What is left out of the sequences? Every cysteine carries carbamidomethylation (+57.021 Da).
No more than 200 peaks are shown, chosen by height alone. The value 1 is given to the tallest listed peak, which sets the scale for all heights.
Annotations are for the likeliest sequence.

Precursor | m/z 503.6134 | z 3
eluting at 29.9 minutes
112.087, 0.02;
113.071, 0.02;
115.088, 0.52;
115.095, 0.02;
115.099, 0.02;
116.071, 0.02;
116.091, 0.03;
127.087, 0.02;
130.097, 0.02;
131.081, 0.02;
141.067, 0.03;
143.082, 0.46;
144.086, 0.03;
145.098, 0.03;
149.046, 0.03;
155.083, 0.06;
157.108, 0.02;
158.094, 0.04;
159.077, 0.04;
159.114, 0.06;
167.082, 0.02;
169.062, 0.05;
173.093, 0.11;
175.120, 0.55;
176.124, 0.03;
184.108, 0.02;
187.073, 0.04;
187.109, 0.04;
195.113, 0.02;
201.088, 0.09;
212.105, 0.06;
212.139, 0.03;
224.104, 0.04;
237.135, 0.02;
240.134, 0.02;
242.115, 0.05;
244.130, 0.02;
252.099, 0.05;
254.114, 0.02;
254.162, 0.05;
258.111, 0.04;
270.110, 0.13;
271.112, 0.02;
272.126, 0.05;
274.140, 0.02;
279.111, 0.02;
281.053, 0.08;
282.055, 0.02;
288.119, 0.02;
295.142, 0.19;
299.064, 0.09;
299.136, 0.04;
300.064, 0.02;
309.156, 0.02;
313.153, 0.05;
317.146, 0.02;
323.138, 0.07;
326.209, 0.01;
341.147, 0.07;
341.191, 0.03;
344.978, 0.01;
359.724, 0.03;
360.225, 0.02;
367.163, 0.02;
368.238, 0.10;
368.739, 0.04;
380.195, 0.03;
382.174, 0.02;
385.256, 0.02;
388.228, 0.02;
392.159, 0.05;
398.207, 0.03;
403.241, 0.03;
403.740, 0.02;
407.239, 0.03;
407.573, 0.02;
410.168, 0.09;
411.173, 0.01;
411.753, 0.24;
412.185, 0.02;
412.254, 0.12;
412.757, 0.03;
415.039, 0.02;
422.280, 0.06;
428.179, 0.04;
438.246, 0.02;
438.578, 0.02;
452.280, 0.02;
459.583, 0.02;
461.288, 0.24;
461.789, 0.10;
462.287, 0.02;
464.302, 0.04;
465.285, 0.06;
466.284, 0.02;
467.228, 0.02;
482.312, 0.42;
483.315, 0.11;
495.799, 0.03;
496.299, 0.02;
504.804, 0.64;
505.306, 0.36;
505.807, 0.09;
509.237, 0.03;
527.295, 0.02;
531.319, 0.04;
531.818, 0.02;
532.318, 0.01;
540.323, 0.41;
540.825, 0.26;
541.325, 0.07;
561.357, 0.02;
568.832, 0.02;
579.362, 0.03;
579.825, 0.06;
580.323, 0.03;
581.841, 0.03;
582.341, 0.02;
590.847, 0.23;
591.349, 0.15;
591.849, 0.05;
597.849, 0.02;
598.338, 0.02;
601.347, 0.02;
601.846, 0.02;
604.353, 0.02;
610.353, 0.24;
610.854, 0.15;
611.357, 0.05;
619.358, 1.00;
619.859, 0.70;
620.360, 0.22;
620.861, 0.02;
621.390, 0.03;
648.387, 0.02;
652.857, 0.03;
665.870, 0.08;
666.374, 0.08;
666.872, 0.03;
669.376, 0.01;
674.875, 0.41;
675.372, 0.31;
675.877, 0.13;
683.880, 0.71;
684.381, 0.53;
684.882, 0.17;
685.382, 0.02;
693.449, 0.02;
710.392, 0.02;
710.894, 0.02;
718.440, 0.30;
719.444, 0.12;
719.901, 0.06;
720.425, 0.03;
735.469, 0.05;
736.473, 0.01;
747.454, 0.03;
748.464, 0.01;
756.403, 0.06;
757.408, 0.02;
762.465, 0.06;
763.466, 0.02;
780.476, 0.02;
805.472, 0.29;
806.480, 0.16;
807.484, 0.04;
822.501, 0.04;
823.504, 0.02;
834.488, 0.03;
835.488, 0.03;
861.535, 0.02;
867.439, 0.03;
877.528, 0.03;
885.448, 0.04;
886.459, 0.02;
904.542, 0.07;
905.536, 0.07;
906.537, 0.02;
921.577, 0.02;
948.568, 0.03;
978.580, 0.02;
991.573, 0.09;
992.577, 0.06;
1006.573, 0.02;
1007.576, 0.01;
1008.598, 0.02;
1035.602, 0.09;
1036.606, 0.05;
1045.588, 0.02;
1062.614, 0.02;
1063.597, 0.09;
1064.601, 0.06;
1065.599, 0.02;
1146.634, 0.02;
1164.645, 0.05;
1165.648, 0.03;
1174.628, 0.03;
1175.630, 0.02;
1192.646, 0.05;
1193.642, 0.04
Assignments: 175.120 [y1]; 385.256 [y3]; 482.312 [y4]; 735.469 [y6]; 368.238 [y6^2]; 822.501 [y7]; 411.753 [y7^2]; 921.577 [y8]; 461.288 [y8^2]; 1008.598 [y9]; 540.323 [y10^2]; 590.847 [y11^2]; 619.358 [y12^2]; 683.880 [y13^2]; 143.082 [b2]; 272.126 [b3]; 157.108 [y1-H2O]; 158.094 [y1-NH3]; 464.302 [y4-H2O]; 465.285 [y4-NH3]; 621.390 [y5-NH3]; 718.440 [y6-NH3]; 359.724 [y6-NH3^2]; 805.472 [y7-NH3]; 403.241 [y7-NH3^2]; 904.542 [y8-NH3]; 452.280 [y8-H2O^2]; 991.573 [y9-NH3]; 495.799 [y9-H2O^2]; 1062.614 [y10-NH3]; 531.319 [y10-H2O^2]; 581.841 [y11-H2O^2]; 610.353 [y12-H2O^2]; 674.875 [y13-H2O^2]; 710.392 [y14-H2O^2]; 254.114 [b3-H2O]; 412.185 [b5-H2O]; 115.088 [a2]; 244.130 [a3]; 131.081 [int(GT-CO)]; 141.067 [int(GT-H2O)]; 145.098 [int(TA-CO)]; 155.083 [int(TA-H2O)]; 159.077 [int(GT)]; 159.114 [int(SV-CO)]; 169.062 [int(EG-H2O)]; 173.093 [int(TA)]; 187.073 [int(EG)]; 187.109 [int(SV)]; 195.113 [int(PP)]; 201.088 [int(AE)]; 254.162 [int(PR)]; 258.111 [int(AEG)]; 270.110 [int(EGT-H2O)]; 274.140 [int(SVS)]; 288.119 [int(EGT)]; 317.146 [int(GTAS)]; 438.246 [int(SPRP)]; 561.357 [int(PRPPI)]; 112.087 [Imm-R-NH3]; 144.086 [b2 M+1]; 176.124 [y1 M+1]; 271.112 [int(EGT-H2O) M+1]; 360.225 [y6-NH3^2 M+1]; 368.739 [y6^2 M+1]; 403.740 [y7-NH3^2 M+1]; 412.254 [y7^2 M+1]; 412.757 [y7^2 M+2]; 461.789 [y8^2 M+1]; 462.287 [y8^2 M+2]; 466.284 [y4-NH3 M+1]; 483.315 [y4 M+1]; 496.299 [y9-H2O^2 M+1]; 531.818 [y10-H2O^2 M+1]; 532.318 [y10-H2O^2 M+2]; 540.825 [y10^2 M+1]; 541.325 [y10^2 M+2]; 582.341 [y11-H2O^2 M+1]; 591.349 [y11^2 M+1]; 591.849 [y11^2 M+2]; 610.854 [y12-H2O^2 M+1]; 611.357 [y12-H2O^2 M+2]; 619.859 [y12^2 M+1]; 620.360 [y12^2 M+2]; 620.861 [y12^2 M+3]; 675.372 [y13-H2O^2 M+1]; 675.877 [y13-H2O^2 M+2]; 684.381 [y13^2 M+1]; 684.882 [y13^2 M+2]; 685.382 [y13^2 M+3]; 710.894 [y14-H2O^2 M+1]; 719.444 [y6-NH3 M+1]; 736.473 [y6 M+1]; 806.480 [y7-NH3 M+1]; 807.484 [y7-NH3 M+2]; 823.504 [y7 M+1]; 992.577 [y9-NH3 M+1]
Peptide call: AAEGTASVSPRPPIR
Estimated confidence: 99%
Modified residues: none
Precursor mass error: +5.1 ppm
Species: Homo sapiens
Residues whose order the peaks leave open: P10-R11, P13-I14

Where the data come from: The sample under study is from Homo sapiens. Fragmentation was carried out by HCD.